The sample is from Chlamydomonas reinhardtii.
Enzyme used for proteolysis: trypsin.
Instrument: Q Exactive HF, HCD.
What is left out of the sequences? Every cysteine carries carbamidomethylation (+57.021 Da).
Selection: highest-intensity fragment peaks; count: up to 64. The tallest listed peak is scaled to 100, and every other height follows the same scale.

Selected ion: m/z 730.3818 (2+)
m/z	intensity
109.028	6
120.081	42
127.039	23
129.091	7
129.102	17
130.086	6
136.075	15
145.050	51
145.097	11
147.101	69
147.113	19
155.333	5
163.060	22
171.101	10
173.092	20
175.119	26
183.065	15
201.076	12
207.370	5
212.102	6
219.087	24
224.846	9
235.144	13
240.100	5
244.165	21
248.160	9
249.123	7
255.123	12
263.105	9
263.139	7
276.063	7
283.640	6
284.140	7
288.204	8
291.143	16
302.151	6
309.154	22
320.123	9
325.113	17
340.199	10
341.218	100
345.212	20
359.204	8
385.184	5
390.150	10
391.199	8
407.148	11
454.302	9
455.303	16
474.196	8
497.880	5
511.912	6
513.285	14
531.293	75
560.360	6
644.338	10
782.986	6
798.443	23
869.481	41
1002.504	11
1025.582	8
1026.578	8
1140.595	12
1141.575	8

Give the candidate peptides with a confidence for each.
ATFDGVAGGPNKPTK
Estimated confidence: 99%
Close rivals: none close

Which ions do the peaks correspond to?
F immonium: 120.08
y1-H2O: 129.10
y1-NH3: 130.09
a2: 145.10
y1: 147.11
b2: 173.09
int. GGP: 212.10
y2: 248.16
b3-H2O: 302.15
int. FDG: 320.12
int. PNK: 340.20
y3: 345.21
y4-H2O: 455.30
b5-H2O: 474.20
y11++: 513.29
y13++: 644.34
y8: 798.44
y9: 869.48
y11: 1025.58
y11 iso1: 1026.58
y12: 1140.60

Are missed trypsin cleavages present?
No missed cleavages.

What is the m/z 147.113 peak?
Peak at m/z 147.113, assigned y1: the last residue (K), charge 1+.

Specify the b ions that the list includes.
b2.